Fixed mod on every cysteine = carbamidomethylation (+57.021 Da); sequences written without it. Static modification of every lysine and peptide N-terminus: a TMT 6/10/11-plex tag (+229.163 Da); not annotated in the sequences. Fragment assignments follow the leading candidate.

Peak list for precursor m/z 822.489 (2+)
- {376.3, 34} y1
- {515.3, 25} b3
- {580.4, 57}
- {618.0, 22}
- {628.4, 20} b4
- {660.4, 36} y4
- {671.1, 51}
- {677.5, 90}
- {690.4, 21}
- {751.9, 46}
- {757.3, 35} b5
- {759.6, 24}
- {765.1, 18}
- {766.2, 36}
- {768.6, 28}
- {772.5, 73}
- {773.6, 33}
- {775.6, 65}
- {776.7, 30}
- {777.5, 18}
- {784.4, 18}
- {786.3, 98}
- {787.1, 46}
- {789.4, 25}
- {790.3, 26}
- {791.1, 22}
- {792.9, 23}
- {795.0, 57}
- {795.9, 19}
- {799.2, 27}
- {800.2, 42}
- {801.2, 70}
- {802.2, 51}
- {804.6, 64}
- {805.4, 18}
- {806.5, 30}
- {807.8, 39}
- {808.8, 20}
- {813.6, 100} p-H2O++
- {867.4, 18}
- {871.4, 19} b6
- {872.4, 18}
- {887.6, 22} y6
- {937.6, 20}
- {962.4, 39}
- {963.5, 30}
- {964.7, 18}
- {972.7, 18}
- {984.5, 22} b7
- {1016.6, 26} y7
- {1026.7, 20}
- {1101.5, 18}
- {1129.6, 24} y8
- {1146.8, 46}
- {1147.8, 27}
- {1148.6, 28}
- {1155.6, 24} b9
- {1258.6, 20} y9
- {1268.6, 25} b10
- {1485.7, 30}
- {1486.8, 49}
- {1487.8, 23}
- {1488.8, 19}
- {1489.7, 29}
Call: GVEIENLGNLK [99%]
Modified residues: only the fixed ones
Calculated monoisotopic mass: 1642.9660 Da
Share of listed intensity explained: 20%
Bond coverage: 8 of 10
From protein: Nuclear receptor coactivator 4 (Ncoa4, Q5U4H9)
Residues: 367-377
Taxon: Mus musculus
Neutral mass: 1642.963 Da

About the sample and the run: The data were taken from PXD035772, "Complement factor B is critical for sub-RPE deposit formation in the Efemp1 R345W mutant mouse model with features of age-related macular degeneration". Species: Mus musculus. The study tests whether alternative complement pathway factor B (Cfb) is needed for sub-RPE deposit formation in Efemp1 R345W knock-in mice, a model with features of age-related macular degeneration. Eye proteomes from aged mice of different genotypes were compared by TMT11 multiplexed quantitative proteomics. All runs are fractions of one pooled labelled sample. Digest: trypsin. Fragmentation by CID; spectra measured on Orbitrap Fusion Lumos. Fragment tolerance: 0.5 m/z.